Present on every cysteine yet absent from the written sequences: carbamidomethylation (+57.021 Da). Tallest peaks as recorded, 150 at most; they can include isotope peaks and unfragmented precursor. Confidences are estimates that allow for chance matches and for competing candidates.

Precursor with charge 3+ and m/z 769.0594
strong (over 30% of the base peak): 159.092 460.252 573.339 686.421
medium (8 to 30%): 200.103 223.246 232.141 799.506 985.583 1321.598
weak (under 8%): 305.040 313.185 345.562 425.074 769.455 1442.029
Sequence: AQLACGTGVFDAEWIILVEGR
Match probability: 90%
Modified residues: only the fixed ones | Molecular formula: C103H161N27O31S | Monoisotopic mass: 2304.1573 Da | Mass error: -0.4 ppm | Intensity explained: 87% | Bond coverage: 8 of 20 | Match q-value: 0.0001 | Species: Nitrososphaera viennensis
Fragment matches:
159.092 Imm-W
200.103 b2
232.141 y2
313.185 b3
460.252 y4
573.339 y5
686.421 y6
799.506 y7
985.583 y8

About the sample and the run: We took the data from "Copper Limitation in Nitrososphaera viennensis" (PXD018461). The sample comes from Nitrososphaera viennensis EN76. Enzymatic digestion was performed using trypsin. Instrument used: Q Exactive Plus. Fragments with a clear isotope pattern were recalculated as singly charged ions.